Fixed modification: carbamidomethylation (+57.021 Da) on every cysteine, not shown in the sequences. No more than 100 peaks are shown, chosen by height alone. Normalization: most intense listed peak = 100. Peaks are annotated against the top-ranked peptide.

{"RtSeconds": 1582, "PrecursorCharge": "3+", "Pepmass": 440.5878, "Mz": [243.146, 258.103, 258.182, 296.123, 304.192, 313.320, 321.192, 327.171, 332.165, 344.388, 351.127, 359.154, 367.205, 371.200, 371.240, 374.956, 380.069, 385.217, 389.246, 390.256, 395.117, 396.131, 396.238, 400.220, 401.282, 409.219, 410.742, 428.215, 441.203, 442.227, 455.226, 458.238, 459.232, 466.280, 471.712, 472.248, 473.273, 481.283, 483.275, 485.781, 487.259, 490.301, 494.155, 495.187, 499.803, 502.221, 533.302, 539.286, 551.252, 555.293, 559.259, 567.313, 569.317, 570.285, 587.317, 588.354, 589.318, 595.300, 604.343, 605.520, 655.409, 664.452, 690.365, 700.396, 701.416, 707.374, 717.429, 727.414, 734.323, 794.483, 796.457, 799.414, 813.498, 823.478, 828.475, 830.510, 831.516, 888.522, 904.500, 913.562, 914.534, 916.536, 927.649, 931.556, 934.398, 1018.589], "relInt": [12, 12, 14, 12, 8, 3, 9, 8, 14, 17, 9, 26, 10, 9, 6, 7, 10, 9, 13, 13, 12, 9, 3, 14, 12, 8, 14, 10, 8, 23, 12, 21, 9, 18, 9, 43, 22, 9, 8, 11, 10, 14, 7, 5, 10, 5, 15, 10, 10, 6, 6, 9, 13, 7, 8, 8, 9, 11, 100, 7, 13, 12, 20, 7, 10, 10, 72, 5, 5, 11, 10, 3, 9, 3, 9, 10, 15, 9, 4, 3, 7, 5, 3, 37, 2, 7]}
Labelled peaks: 389.246 (y3 +NKK); 490.301 (y4 +T); 604.343 (y5 +N); 717.429 (y6 +L); 830.510 (y7 +L); 931.556 (y8 +T); 466.280 (y8++); 587.317 (b11++); 258.182 (y2-NH3); 371.240 (y3-H2O); 473.273 (y4-NH3); 700.396 (y6-NH3); 813.498 (y7-NH3); 913.562 (y8-H2O); 914.534 (y8-NH3); 371.200 (b4-H2O); 472.248 (b5-H2O); 458.238 (internal NTNK)
Peptide candidates:
  LSSTTLLNTNKK | 0.99
Mods: none; Monoisotopic mass: 1318.7456 Da; Bonds covered: 7 of 11; Observed mass: 1318.742 Da; Stretches of unproven order: L1-T4, N10-K11

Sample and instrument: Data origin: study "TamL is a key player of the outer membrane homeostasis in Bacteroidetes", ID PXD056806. Sample organism: Flavobacterium johnsoniae. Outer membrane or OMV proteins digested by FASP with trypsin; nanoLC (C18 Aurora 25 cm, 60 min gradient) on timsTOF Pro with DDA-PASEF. Sample conditions: medium: CYE medium. Proteolytic enzyme: trypsin. The mass spectrometer used for acquisition was timsTOF Pro.